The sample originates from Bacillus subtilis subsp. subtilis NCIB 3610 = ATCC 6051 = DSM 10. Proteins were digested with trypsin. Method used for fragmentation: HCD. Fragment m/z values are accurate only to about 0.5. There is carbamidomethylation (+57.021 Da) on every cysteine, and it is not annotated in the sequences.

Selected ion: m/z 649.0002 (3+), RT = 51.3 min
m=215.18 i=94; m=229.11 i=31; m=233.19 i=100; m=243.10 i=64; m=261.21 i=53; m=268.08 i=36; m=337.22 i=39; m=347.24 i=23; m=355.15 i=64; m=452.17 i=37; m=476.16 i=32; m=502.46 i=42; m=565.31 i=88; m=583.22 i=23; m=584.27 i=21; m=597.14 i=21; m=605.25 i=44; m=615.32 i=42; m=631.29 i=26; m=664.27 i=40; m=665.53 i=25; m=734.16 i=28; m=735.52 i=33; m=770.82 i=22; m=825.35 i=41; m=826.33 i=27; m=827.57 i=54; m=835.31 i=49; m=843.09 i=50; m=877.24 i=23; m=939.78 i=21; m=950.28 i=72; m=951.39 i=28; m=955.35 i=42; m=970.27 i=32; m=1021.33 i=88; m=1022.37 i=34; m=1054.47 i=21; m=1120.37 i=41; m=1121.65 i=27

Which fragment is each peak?
- 233.19: a2
- 243.10: b2-H2O
- 261.21: b2
- 347.24: y3
- 476.16: y4
- 597.14: b12-H2O²⁺ or b6-H2O
- 605.25: y5
- 615.32: b6
- 665.53: y12²⁺
- 734.16: y6
- 735.52: b14²⁺
- 825.35: b8
- 826.33: b8+i
- 835.31: y7
- 843.09: y16²⁺
- 950.28: y8
- 951.39: y8+i
- 1021.33: y9
- 1022.37: y9+i
- 1120.37: y10

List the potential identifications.
IFPGISPIVADTEEEAEK [99%]

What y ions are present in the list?
y3, y4, y5, y6, y7, y8, y9, y10, y12 and y16.

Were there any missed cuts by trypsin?
None present.

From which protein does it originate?
N-acetyl-S-alkylcysteine sulfoxide monooxygenase (cmoJ, O34974), residues 267 to 284.

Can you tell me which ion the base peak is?
That peak, m/z 233.19, is a2: the first 2 residues (IF), charge 1+, minus CO.